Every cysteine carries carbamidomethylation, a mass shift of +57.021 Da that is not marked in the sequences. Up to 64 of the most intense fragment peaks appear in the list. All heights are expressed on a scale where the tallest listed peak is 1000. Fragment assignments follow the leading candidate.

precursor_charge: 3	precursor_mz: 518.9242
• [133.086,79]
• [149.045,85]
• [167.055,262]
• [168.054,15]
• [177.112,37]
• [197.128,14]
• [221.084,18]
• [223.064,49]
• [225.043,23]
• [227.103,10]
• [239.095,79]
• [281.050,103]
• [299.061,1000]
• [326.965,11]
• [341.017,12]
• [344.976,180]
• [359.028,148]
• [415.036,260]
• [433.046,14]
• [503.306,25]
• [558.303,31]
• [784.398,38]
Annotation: 558.303 y5; 784.398 y7 +PE
Top candidate: EIDGAWVPEPWGAK
Confidence: 60%
Close rivals: nothing close
Observed mass: 1553.751 Da

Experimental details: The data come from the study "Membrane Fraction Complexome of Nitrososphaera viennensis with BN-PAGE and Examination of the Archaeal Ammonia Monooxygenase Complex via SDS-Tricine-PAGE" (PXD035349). In terms of species, the sample is from Nitrososphaera viennensis EN76. The proteins underwent trypsin digestion. Instrument for these spectra: Q Exactive HF. The peak lists were processed by MaxQuant, which moves fragments of known charge to their 1+ m/z.